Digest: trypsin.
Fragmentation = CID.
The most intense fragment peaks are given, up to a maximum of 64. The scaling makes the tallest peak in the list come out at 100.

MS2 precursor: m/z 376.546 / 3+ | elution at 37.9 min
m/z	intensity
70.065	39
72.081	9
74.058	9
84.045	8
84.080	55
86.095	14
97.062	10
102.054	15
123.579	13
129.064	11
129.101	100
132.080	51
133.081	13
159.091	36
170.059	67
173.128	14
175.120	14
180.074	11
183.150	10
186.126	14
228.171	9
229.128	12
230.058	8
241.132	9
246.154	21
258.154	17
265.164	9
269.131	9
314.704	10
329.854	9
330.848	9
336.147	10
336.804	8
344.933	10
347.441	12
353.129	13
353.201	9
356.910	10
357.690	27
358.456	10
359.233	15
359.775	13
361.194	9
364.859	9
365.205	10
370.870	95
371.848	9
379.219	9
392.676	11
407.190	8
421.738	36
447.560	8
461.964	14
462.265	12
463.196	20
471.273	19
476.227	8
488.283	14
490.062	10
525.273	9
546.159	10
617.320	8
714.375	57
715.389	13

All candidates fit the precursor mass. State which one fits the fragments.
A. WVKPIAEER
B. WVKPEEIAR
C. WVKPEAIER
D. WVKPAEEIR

B: WVKPEEIAR. Series b and y, matched ions: 6 for A, 10 for B, 7 for C and 6 for D.

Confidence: firm, 99%
Matched peaks: Imm-P (70.07), Imm-V (72.08), Imm-E-H2O (84.05), Imm-K-NH3 (84.08), Imm-L/I (86.10), Imm-E (102.05), y2^2 (123.58), Imm-W (159.09), y1 (175.12), y2-NH3 (229.13), y2 (246.15), a2 (258.15), y6^2 (357.69), y3 (359.23), precursor-NH3^3 (370.87), y7^2 (421.74), y8-H2O^2 (462.27), y8^2 (471.27), y4 (488.28), y5 (617.32), y6 (714.38)